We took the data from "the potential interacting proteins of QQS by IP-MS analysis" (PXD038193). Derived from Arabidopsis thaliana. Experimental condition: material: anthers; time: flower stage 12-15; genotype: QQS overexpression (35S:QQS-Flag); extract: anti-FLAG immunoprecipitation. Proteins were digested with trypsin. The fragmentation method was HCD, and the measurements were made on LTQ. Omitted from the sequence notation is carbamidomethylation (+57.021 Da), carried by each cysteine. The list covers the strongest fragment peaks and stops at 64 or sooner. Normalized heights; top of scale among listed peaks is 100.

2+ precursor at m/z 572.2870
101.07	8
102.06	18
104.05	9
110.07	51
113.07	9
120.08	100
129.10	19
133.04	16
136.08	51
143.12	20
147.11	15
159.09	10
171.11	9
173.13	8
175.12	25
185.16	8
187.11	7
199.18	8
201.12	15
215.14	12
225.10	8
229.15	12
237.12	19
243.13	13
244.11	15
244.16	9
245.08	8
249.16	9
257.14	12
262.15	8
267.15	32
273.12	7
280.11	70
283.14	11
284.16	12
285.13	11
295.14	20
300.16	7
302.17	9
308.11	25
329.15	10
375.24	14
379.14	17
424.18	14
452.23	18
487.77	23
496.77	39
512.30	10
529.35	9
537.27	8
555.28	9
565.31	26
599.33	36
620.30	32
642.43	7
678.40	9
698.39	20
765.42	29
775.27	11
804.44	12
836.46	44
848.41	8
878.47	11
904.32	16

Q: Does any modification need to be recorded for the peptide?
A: No, none to report.

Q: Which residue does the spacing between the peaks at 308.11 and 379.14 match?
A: The step is 71.03; alanine (A) has residue mass 71.04 and matches it.

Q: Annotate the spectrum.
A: 120.08 (immonium F); 280.11 (a2+); 136.08 (immonium Y); 836.46 (y8+); 765.42 (y7+); 565.31 (y5+); 175.12 (y1+); 308.11 (b2+); 452.23 (y4+); 379.14 (b3+); 133.04 (a1+); 678.40 (y6+)

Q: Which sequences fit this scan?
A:
* CFASILGGYR - 99%

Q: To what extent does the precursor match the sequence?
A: Taking 572.2844 as the calculated m/z, the error equals +4.5 ppm.

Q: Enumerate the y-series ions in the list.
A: y1, y4, y5, y6, y7 and y8.

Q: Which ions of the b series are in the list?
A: b2 and b3.